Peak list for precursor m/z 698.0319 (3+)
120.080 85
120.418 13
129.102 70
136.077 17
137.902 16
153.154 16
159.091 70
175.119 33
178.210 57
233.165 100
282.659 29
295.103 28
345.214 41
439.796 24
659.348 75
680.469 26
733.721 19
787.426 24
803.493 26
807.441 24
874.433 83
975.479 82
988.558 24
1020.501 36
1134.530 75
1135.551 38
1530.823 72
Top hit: KLFVGGLSWETSQENLQR - highly likely
Molecular formula: C93H146N26O29 | Theoretical neutral mass: 2091.0749 Da | Bonds covered: 5 of 17 | Observed mass: 2091.074 Da | Order taken from the database: K1-W9, S12-Q13, E14-Q17
What each peak is:
m/z 175.119: y1+
m/z 659.348: y5+
m/z 874.433: y7+
m/z 975.479: y8+
m/z 988.558: b9+
m/z 120.080: imm. F
m/z 159.091: imm. W

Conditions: Species listed for the study: Spodoptera frugiperda and Trichoplusia ni. Sample conditions: strain: High Five; material: cells; extract: tryptic peptides, high pH reversed-phase prefractionated; method: MaxQuant Andromeda peak list, HCD FTMS. Proteins were subjected to digestion with trypsin. These are deconvoluted peaks, so an ion of higher charge, the precursor included, can appear at its 1+ m/z.